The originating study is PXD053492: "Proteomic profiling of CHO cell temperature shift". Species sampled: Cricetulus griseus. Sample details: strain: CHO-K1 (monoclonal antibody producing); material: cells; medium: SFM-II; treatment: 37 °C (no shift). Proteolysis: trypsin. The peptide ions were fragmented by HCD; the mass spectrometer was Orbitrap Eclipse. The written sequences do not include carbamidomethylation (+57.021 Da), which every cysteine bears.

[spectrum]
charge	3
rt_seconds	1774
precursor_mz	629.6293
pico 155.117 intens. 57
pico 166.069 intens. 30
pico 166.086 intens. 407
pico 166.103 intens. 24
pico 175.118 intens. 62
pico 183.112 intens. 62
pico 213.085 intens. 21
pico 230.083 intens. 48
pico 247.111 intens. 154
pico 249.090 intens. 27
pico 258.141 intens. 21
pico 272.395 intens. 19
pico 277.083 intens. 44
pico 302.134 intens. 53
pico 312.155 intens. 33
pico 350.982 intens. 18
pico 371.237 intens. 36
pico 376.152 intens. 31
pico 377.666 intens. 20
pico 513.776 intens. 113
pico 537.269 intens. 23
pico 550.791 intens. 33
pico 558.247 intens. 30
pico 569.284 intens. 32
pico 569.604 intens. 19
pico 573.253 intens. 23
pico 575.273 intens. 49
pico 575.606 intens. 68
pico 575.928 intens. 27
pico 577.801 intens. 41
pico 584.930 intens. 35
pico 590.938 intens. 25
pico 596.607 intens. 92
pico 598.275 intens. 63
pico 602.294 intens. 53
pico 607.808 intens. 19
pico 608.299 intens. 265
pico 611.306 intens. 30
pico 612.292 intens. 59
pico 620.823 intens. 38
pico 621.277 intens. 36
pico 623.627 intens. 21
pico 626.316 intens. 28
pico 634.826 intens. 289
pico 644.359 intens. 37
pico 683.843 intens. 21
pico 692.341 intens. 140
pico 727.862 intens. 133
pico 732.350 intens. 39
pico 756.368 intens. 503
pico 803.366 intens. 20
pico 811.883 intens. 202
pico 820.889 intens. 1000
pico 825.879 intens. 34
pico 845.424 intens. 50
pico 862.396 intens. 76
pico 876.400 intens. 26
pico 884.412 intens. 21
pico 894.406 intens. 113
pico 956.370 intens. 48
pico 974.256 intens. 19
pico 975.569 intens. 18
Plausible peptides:
1. VM[+15.9949]EGADNQGAGEQGRPVR, 99%
PTMs: oxidation on M2 | Elemental formula: C74H123N27O29S | Matched intensity: 66% | Bonds covered: 10 of 17 | Measured neutral mass: 1885.866 Da | Peptide ends: one end was not made by the enzyme | Order not shown by the fragments: G9-R15, P16-V17
Assignments: 175.118 is y1 | 371.237 is y3 | 513.776 is y10^2 | 577.801 is y11^2 | 634.826 is y12^2 | 692.341 is y13^2 | 727.862 is y14^2 | 756.368 is y15^2 | 820.889 is y16^2 | 894.406 is y17^2 | 596.607 is y17^3 | 247.111 is b2 | 376.152 is b3 | 569.284 is y11-NH3^2 | 626.316 is y12-NH3^2 | 811.883 is y16-H2O^2 | 183.112 is b2-CH4SO | 312.155 is b3-CH4SO | 608.299 is prec-CH4SO^3 | 623.627 is prec-H2O^3 | 249.090 is int. M[+15.9949]E-CO | 277.083 is int. M[+15.9949]E